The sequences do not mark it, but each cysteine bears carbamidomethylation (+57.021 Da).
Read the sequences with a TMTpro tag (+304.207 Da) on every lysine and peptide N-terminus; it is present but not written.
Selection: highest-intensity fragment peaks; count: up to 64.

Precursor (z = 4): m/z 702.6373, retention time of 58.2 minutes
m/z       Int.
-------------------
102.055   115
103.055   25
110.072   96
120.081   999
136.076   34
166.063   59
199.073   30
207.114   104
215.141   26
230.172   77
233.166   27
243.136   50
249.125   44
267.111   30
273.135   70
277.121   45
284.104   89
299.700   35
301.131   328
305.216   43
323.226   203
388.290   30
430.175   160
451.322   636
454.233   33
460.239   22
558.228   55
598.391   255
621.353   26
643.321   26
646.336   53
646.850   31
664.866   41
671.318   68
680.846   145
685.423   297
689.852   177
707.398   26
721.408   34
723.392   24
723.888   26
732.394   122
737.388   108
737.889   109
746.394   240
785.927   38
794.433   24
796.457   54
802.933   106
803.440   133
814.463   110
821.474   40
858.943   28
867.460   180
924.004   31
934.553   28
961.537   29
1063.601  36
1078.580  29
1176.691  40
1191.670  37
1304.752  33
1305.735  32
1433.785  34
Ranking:
  YHEQLSTQSLIELFESFK (99%)
Modifications: only the fixed ones; Molecular formula: C117[13C]14H201N25[15N]4O38; Theoretical neutral mass: 2806.5038 Da; Mass error: +5.8 ppm; Intensity explained: 67%; Bonds covered: 10 of 17; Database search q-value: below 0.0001; Observed mass: 2806.520 Da; Order not fixed by the main ion series: Y1-Q8
Fragment ions:
E immonium: 102.055
H immonium: 110.072
F immonium: 120.081
Y immonium: 136.076
int IE-CO: 215.141
int IE: 243.136
int FE-CO: 249.125
int HE: 267.111
int FE: 277.121
y2^2: 299.700
intact tag: 305.216
y1: 451.322
y2: 598.391
b8^2: 646.336
b9-H2O^2: 680.846
y3: 685.423
b9^2: 689.852
b10-H2O^2: 737.388
b10-H2O^2 isotope: 737.889
b10^2: 746.394
y4-H2O: 796.457
b11^2: 802.933
b11^2 isotope: 803.440
y4: 814.463
b12-NH3^2: 858.943
b12^2: 867.460
b13^2: 924.004
y5: 961.537

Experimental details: This sample is of Mus musculus origin. Chronic restraint stress was used to model depression in mice, and proteins of the medial prefrontal cortex were compared between stressed and control mice by TMT-labelled quantitative proteomics. Differential proteins were analysed for functional enrichment, pointing to synaptic function, autophagy and Wnt2b/beta-catenin signalling. Experimental condition: material: medial prefrontal cortex. The digestion used trypsin. Mass spectrometer used: Orbitrap Fusion Lumos.